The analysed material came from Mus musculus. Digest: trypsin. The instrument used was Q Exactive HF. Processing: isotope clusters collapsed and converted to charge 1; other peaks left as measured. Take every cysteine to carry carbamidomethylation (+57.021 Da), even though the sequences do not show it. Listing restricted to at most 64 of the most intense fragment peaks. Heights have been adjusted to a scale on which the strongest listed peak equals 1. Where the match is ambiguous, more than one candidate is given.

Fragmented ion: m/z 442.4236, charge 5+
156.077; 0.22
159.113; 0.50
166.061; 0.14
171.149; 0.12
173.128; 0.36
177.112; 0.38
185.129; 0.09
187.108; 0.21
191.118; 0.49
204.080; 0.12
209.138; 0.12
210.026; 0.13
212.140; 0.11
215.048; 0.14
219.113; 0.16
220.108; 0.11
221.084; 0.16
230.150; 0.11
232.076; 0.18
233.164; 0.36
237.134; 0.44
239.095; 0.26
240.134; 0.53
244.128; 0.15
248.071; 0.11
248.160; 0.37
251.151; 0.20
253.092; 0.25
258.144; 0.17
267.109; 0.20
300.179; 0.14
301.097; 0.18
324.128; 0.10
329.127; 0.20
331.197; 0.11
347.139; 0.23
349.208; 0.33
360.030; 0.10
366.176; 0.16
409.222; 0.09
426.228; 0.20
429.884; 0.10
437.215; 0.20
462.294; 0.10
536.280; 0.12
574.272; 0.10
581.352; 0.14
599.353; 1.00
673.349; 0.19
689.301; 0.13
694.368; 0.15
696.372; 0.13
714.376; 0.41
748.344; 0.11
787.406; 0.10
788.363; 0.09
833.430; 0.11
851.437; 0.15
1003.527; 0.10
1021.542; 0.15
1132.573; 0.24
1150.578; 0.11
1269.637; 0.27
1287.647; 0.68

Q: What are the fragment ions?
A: 248.160 y2, 349.208 y3, 462.294 y4, 599.353 y5, 300.179 y5^2+, 714.376 y6, 851.437 y7, 426.228 y7^2+, 1021.542 y9, 1150.578 y10, 1287.647 y11, 429.884 y11^3+, 258.144 b3, 331.197 y3-H2O, 696.372 y6-H2O, 833.430 y7-H2O, 1003.527 y9-H2O, 1132.573 y10-H2O, 1269.637 y11-H2O, 240.134 b3-H2O, 230.150 a3, 159.113 int(SV-CO), 187.108 int(SV), 191.118 int(FA-CO), 204.080 int(AC-CO), 209.138 int(VH-CO), 219.113 int(FA), 232.076 int(AC), 237.134 int(VH), 248.071 int(CS), 251.151 int(LH), 253.092 int(HN[+0.9840]), 267.109 int(HE), 324.128 int(HEG), 329.127 int(CSV-H2O), 347.139 int(CSV), 366.176 int(VHE), 437.215 int(HEGL)

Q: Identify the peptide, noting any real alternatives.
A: GSLFACSVVHEGLHN[+0.9840]HLTTK [firm, 99%]

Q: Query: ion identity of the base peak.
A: Identity of m/z 599.353: y5 - the last 5 residues (HLTTK), charge 1+.

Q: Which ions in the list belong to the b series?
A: b3.

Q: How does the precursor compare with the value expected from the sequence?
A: The theoretical value, m/z 442.4231, yields a relative error of +1.0 ppm.

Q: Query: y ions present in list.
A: y2, y3, y4, y5, y6, y7, y9, y10 and y11.